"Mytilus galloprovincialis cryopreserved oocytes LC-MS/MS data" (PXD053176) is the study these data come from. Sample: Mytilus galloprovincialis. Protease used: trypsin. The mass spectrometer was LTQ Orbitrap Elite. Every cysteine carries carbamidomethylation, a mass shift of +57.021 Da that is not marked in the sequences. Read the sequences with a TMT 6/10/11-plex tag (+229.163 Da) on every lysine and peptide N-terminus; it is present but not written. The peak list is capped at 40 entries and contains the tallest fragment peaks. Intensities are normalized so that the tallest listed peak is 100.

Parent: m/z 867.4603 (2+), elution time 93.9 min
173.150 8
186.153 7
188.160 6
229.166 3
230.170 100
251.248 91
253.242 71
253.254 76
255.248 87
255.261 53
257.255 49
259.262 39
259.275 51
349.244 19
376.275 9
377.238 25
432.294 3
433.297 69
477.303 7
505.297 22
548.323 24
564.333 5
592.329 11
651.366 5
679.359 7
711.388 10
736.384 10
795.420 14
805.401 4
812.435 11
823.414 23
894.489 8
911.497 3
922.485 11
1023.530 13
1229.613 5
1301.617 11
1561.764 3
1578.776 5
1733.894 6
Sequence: FQSSGSVTYN(+0.98)GK
Confidence: 99%
Also possible: none in contention
Modifications: deamidation on N10
Chemical formula: C71[13C]8H122N16[15N]2O25
Calculated monoisotopic mass: 1732.9038 Da
Backbone bonds with an ion: 11 of 11
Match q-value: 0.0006
Protein's organism: Mytilus galloprovincialis
Neutral mass: 1732.906 Da
Peak identities: cleaved tag at 230.170; a1 at 349.244; y1 at 376.275; b1 at 377.238; y2 at 433.297; a2 at 477.303; b2 at 505.297; y3 at 548.323; a3 at 564.333; b3 at 592.329; a4 at 651.366; b4 at 679.359; y4 at 711.388; b5 at 736.384; a6 at 795.420; b6-H2O at 805.401; y5 at 812.435; b6 at 823.414; a7 at 894.489; y6 at 911.497; b7 at 922.485; b8 at 1023.530; y10 at 1229.613; b10 at 1301.617